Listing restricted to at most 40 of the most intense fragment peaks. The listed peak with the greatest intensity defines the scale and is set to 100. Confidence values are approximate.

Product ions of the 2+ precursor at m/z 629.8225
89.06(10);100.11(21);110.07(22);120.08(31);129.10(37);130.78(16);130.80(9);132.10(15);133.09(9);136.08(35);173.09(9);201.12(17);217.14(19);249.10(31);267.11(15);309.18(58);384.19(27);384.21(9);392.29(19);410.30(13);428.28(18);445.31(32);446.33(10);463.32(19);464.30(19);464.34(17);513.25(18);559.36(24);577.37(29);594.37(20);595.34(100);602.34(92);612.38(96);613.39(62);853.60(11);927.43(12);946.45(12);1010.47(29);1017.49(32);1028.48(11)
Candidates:
- [Gln->pyro-Glu]-QHIEIHEGTVL - probable
Formula: C56H87N15O18
Monoisotopic mass: 1257.6354 Da
Bonds covered: 4 of 10
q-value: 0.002
Protein match: Brefeldin A-inhibited guanine nucleotide-exchange protein 1 (ARFGEF1, Q9Y6D6)
Location: 162-172
Residues whose order the peaks leave open: Q1-H2, I3-G8
Matched peaks:
110.07 immonium H
132.10 y_1
249.10 b_2
927.43 b_8
1010.47 b_9-H2O
1028.48 b_9

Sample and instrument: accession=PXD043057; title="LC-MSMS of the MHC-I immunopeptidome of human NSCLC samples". The biological material was derived from Homo sapiens. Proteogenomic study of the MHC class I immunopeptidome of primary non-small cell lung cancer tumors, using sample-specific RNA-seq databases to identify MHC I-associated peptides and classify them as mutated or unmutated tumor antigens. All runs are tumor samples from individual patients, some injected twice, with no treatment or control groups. Recorded for this sample: material: lung tumor tissue; clinical group: non-small cell lung carcinoma; extract: MHC class I immunoprecipitation (W6/32), eluted peptides. The analysis was done without digesting the sample with a protease. For these measurements the instrument was orbitrap.